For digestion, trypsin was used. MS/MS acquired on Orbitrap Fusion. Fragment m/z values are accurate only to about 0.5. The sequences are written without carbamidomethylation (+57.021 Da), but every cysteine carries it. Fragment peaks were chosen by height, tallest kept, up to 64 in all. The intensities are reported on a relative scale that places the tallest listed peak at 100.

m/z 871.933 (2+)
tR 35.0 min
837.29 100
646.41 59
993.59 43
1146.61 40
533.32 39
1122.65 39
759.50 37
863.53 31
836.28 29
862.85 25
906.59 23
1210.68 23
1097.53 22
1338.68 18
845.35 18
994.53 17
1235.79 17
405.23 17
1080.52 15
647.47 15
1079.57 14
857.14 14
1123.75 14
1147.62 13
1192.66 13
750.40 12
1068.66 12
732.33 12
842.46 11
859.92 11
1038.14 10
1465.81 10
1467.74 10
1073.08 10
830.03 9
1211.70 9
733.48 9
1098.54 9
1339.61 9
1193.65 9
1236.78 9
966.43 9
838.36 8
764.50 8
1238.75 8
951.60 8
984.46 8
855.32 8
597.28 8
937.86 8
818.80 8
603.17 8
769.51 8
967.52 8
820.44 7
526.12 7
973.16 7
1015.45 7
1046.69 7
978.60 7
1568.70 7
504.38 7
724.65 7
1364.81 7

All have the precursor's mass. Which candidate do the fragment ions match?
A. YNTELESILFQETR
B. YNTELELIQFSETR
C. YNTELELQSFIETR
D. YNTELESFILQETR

Answer: D
Matches among the b and y ions: 15 for A, 12 for B, 12 for C and 19 for D.

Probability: 99%
Fragment assignments:
405.23  y3
533.32  y4
646.41  y5
647.47  y5 M+1
724.65  y12-H2O++
732.33  b6-H2O
750.40  b6
759.50  y6
820.44  b7-NH3
837.29  b7
838.36  b7 M+1
862.85  precursor-H2O++
906.59  y7
966.43  b8-H2O
984.46  b8
993.59  y8
994.53  y8 M+1
1079.57  b9-H2O
1080.52  b9-NH3
1097.53  b9
1098.54  b9 M+1
1122.65  y9
1123.75  y9 M+1
1192.66  b10-H2O
1210.68  b10
1211.70  b10 M+1
1235.79  y10
1236.78  y10 M+1
1338.68  b11
1339.61  b11 M+1
1364.81  y11
1465.81  y12
1467.74  b12
1568.70  b13